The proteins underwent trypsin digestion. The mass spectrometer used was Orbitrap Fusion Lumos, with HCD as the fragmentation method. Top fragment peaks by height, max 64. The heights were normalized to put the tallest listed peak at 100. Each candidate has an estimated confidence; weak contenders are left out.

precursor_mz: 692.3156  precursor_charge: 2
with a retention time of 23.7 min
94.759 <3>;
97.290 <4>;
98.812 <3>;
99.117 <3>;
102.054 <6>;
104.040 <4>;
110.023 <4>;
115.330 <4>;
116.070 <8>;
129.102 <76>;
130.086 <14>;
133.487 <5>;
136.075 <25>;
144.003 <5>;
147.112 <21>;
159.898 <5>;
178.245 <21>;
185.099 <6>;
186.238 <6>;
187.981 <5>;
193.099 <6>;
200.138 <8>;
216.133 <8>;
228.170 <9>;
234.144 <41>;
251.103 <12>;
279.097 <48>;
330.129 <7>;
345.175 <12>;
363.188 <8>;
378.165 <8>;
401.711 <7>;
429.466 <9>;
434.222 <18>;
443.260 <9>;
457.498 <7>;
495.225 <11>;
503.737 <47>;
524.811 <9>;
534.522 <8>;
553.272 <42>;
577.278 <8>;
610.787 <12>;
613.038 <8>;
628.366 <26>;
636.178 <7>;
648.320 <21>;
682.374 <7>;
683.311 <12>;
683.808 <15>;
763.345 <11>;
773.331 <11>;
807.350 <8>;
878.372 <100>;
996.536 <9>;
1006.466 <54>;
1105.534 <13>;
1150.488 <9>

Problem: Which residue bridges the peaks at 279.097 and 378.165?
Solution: Delta = 99.068; match: valine (V) (residue mass 99.068).

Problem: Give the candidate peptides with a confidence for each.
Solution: YDVKDDAE(+14.02)AESK
Estimated probability: 0.90

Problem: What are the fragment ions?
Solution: 878.372 [y8], 129.102 [y1-H2O], 1006.466 [y9], 279.097 [b2], 503.737 [y9^2], 553.272 [y10^2], 234.144 [y2], 136.075 [Imm-Y], 147.112 [y1], 648.320 [y6], 434.222 [y4], 683.808 [precursor-NH3^2], 130.086 [y1-NH3], 1105.534 [y10], 345.175 [y3-H2O], 683.311 [precursor-H2O^2], 610.787 [y11^2], 251.103 [a2], 763.345 [y7], 495.225 [y9-NH3^2], 1150.488 [b10], 228.170 [int(VK)], 216.133 [y2-H2O], 577.278 [y5], 363.188 [y3], 807.350 [b7], 378.165 [b3], 330.129 [int(DAE(+14.02))], 102.054 [Imm-E]

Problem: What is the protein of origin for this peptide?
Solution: Ig-like domain-containing protein (PI172_0524, A0AAD1BJ73), residues 561 to 572; number of other genes with the same peptide: 11.

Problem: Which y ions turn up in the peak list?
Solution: y1, y2, y3, y4, y5, y6, y7, y8, y9, y10 and y11.

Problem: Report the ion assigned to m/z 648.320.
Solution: For m/z 648.320, the assignment is y6: the last 6 residues (AEAESK), charge 1+.